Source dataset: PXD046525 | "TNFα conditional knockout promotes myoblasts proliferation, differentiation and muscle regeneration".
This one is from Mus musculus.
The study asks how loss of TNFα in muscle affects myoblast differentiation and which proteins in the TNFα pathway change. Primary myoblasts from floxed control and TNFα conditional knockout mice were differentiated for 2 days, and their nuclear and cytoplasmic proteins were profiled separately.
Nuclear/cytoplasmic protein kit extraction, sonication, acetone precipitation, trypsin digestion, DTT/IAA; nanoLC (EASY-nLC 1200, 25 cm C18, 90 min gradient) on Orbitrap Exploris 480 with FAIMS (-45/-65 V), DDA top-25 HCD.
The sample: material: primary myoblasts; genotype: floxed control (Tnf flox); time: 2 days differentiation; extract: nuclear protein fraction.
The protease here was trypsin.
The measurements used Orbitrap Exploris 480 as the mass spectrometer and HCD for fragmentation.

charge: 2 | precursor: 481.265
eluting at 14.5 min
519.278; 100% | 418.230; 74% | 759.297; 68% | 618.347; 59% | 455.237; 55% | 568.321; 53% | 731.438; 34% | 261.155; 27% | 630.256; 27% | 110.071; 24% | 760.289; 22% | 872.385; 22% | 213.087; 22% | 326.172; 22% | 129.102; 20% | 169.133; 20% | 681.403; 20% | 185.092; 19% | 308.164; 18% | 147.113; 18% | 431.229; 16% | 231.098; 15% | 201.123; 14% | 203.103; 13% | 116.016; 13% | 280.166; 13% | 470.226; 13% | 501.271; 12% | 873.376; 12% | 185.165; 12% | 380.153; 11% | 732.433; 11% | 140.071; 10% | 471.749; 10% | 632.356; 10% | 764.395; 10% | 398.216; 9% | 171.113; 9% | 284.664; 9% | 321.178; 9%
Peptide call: ETLVTPSSK (prob. 0.99)
Monoisotopic mass: 960.5128 Da | Intensity explained: 42% | Bonds covered: 6 of 8
What each peak is:
519.278; 100% y5 | 418.230; 74% y4 | 759.297; 68% ? | 618.347; 59% y6 | 455.237; 55% ? | 568.321; 53% ? | 731.438; 34% y7 | 261.155; 27% ? | 630.256; 27% ? | 110.071; 24% ? | 760.289; 22% ? | 872.385; 22% ? | 213.087; 22% b2-H2O | 326.172; 22% b3-H2O | 129.102; 20% y1-H2O | 169.133; 20% ? | 681.403; 20% ? | 185.092; 19% ? | 308.164; 18% ? | 147.113; 18% y1 | 431.229; 16% ? | 231.098; 15% b2 | 201.123; 14% ? | 203.103; 13% a2 | 116.016; 13% ? | 280.166; 13% ? | 470.226; 13% ? | 501.271; 12% y5-H2O | 873.376; 12% ? | 185.165; 12% ? | 380.153; 11% ? | 732.433; 11% ? | 140.071; 10% ? | 471.749; 10% ? | 632.356; 10% ? | 764.395; 10% ? | 398.216; 9% ? | 171.113; 9% ? | 284.664; 9% ? | 321.178; 9% y3